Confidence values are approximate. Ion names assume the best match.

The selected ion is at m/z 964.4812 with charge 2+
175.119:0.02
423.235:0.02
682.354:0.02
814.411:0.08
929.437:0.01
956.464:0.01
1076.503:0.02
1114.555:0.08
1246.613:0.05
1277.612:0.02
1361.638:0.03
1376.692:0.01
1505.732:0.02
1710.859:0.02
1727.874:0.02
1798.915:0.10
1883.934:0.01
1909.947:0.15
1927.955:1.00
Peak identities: 1927.955 p, 1798.915 y15, 1114.555 b10, 814.411 y6, 1246.613 y10, 1361.638 y11, 1710.859 y14-NH3, 1076.503 y8, 423.235 y3, 1277.612 b11, 1505.732 b13, 175.119 y1, 1727.874 y14, 682.354 b6, 1376.692 b12, 929.437 y7
Candidates: {"EAPIRDGLFDYVEFTR": 0.99}
Mods: none
Formula: C88H130N22O27
Calculated mass: 1926.9476 Da
Precursor error: +0.1 ppm
Bond coverage: 11 of 15
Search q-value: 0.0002
Protein: Myosin regulatory light chain sqh (LOC118274584, A0A2H1W6X1)
Organism: Spodoptera frugiperda
Order taken from the database: P3-R5, G7-L8, F14-T15

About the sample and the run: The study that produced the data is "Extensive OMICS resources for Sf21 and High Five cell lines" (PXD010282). The study's record names Spodoptera frugiperda and Trichoplusia ni. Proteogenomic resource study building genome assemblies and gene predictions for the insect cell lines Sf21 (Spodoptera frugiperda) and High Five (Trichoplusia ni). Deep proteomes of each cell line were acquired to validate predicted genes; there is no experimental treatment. enzyme=trypsin. Multiply charged fragments may be listed at their singly charged m/z, since the data were charge-deconvoluted.